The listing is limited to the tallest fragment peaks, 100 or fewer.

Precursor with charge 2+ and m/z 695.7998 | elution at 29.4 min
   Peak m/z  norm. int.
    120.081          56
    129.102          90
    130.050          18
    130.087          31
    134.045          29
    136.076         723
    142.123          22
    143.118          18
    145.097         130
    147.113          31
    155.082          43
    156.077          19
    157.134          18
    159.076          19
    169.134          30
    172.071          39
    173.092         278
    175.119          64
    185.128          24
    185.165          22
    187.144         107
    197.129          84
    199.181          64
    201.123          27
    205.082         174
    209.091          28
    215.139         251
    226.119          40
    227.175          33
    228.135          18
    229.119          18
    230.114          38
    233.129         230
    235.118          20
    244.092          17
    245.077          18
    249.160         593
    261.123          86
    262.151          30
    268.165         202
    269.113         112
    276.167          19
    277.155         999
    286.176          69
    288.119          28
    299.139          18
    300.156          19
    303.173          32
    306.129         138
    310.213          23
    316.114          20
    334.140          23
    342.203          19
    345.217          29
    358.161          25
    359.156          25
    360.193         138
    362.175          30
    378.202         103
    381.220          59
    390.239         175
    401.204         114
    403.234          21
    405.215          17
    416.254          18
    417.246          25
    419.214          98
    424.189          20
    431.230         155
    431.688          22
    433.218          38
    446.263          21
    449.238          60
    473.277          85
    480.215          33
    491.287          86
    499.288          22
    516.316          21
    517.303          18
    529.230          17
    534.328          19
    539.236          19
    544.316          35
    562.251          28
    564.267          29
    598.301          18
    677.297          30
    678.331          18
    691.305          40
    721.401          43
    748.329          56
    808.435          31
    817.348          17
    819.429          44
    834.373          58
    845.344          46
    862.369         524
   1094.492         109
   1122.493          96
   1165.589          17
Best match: RFEEEGNPYYS, 99%
Modifications: none | Chemical formula: C62H83N15O22 | Calculated mass: 1389.5837 Da | Error: +1.0 ppm | Intensity explained: 24% | Cleavages seen: 6 of 10 | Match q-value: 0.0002 | Protein match: Methylcrotonoyl-CoA carboxylase beta chain, mitochondrial (Mccc2, Q3ULD5) | Location: 512-522 | Organism: Mus musculus | Precursor neutral mass: 1389.585 Da | Termini: one end was not made by the enzyme
Interpreted peaks: 269.113 = y2; 529.230 = y4; 433.218 = b3; 691.305 = b5; 748.329 = b6; 862.369 = b7; 431.688 = b7^2+; 480.215 = b8^2+; 1122.493 = b9; 845.344 = b7-17; 834.373 = a7; 1094.492 = a9; 316.114 = internal EEG; 424.189 = internal PYY; 120.081 = immonium F; 136.076 = immonium Y

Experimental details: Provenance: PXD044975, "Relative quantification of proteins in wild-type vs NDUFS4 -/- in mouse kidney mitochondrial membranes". The sample was taken from Mus musculus. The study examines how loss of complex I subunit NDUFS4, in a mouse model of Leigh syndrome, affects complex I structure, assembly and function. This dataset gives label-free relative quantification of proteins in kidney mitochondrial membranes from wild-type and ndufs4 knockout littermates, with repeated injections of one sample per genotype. Sample conditions: material: kidney mitochondrial membranes; genotype: wild type; health: healthy; time: age 4-5 weeks. The protease here was trypsin. The spectra come from Q Exactive HF, and fragmentation was by HCD.